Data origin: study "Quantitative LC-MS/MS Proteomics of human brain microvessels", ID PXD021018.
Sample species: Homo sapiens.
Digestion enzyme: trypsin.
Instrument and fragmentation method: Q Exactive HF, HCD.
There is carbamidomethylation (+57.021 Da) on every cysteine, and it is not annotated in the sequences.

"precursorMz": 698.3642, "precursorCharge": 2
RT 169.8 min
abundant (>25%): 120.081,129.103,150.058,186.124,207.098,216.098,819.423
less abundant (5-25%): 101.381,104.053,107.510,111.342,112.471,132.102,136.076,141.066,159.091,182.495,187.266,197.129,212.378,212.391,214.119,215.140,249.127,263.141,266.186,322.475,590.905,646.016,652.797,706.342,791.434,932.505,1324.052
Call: KFSLDDLLTNVM
Conf.: 0.90
Other contenders: none found
Intensity explained: 38%
Bonds covered: 5 of 11
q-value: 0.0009
From protein: Epoxide hydrolase 1 (EPHX1, P07099)
Organism: Homo sapiens
Precursor neutral mass: 1394.714 Da
Peptide ends: one end was not made by the enzyme
Order not fixed by the main ion series: K1-D6, T9-N10
Fragment ions: immonium M 104.053 | immonium F 120.081 | y1 150.058 | y2 249.127 | b6 706.342 | a7 791.434 | b7 819.423 | b8 932.505